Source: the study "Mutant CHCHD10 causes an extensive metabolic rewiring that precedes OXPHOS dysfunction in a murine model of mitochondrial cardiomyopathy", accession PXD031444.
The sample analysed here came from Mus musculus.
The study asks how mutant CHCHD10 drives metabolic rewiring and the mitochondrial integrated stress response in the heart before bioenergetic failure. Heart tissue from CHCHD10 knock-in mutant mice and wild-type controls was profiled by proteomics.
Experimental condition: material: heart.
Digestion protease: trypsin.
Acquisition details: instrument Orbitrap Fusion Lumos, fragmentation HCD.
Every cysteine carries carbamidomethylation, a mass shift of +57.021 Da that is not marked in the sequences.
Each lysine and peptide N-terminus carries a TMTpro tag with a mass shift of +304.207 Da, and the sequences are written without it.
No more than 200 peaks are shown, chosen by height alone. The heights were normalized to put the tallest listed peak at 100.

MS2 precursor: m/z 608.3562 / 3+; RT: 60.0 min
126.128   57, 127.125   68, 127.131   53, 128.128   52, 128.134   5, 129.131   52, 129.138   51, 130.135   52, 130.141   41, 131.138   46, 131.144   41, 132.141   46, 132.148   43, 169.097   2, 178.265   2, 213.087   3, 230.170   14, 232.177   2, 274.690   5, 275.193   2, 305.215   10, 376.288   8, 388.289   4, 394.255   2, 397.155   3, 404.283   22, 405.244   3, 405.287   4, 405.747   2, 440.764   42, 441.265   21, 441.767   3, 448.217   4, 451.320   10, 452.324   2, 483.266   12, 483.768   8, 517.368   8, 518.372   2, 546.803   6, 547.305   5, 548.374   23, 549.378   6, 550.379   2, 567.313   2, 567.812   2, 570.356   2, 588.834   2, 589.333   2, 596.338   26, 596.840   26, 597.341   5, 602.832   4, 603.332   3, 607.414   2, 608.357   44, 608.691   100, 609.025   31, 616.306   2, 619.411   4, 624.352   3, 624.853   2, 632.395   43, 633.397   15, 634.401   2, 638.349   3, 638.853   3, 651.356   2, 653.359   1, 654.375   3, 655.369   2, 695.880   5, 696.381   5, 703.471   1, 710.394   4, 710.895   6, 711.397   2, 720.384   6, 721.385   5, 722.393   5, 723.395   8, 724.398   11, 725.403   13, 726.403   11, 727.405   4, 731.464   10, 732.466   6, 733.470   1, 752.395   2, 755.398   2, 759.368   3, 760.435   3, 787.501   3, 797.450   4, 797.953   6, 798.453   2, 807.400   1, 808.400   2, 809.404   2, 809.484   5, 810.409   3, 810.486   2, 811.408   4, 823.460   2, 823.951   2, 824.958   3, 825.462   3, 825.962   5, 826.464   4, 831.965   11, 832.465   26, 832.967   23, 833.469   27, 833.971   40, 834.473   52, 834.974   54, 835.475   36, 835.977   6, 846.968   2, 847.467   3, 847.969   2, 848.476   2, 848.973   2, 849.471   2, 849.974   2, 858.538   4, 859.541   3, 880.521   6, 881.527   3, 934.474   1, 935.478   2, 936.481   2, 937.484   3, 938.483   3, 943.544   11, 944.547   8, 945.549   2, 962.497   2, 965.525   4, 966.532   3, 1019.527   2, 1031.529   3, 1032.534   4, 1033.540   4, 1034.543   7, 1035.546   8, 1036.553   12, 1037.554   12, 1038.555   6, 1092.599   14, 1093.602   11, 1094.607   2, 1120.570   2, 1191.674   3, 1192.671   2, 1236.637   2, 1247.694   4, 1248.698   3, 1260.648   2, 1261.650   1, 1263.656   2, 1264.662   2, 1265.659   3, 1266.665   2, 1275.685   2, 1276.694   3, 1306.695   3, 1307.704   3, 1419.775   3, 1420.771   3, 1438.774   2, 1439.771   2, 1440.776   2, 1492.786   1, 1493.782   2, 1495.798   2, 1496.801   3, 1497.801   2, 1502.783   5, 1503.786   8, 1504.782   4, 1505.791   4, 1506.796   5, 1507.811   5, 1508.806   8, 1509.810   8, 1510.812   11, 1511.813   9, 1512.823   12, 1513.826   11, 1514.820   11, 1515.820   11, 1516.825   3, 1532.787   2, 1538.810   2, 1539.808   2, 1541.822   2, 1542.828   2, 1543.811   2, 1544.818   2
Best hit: VIDVPDAPAAPK, carrying a sodium ion in place of a proton (+21.982 Da) at an undetermined site
Estimated probability: 0.90
Protein: Myosin-binding protein C, cardiac-type (Mybpc3, O70468)
Protein positions: 764-775
Taxon: Mus musculus
Observed mass: 1822.047 Da
Identified fragments:
- 451.320: y1 +K
- 548.374: y2 +P
- 274.690: y2²⁺
- 619.411: y3 +A
- 787.501: y5 +PA
- 394.255: y5²⁺
- 858.538: y6 +A
- 1092.599: y8 +PD[+21.9819]
- 546.803: y8²⁺
- 1191.674: y9 +V
- 596.338: y9²⁺
- 1306.695: y10 +D
- 1419.775: y11 +I
- 710.394: y11²⁺
- 404.283: b1 +V
- 517.368: b2 +I
- 632.395: b3 +D
- 731.464: b4 +V
- 965.525: b6 +PD[+21.9819]
- 1036.553: b7 +A
- 1275.685: b10 +PAA
- 376.288: a1
- 703.471: a4
- 1247.694: a10
- 608.357: precursor³⁺
- 305.215: whole tag
- 126.128: tag reporter
- 127.125: tag reporter
- 127.131: tag reporter
- 128.128: tag reporter
- 128.134: tag reporter
- 129.131: tag reporter
- 129.138: tag reporter
- 130.135: tag reporter
- 130.141: tag reporter
- 131.138: tag reporter
- 131.144: tag reporter
- 132.141: tag reporter
- 132.148: tag reporter
- 275.193: y2²⁺ isotope
- 405.287: b1 isotope
- 452.324: y1 isotope
- 518.372: b2 isotope
- 547.305: y8²⁺ isotope
- 549.378: y2 isotope
- 550.379: y2 2nd isotope
- 596.840: y9²⁺ isotope
- 597.341: y9²⁺ 2nd isotope
- 633.397: b3 isotope
- 634.401: b3 2nd isotope
- 710.895: y11²⁺ isotope
- 711.397: y11²⁺ 2nd isotope
- 732.466: b4 isotope
- 733.470: b4 2nd isotope
- 859.541: y6 isotope
- 966.532: b6 isotope
- 1037.554: b7 isotope
- 1038.555: b7 2nd isotope
- 1093.602: y8 isotope
- 1094.607: y8 2nd isotope
- 1192.671: y9 isotope
- 1248.698: a10 isotope
- 1276.694: b10 isotope
- 1307.704: y10 isotope
- 1420.771: y11 isotope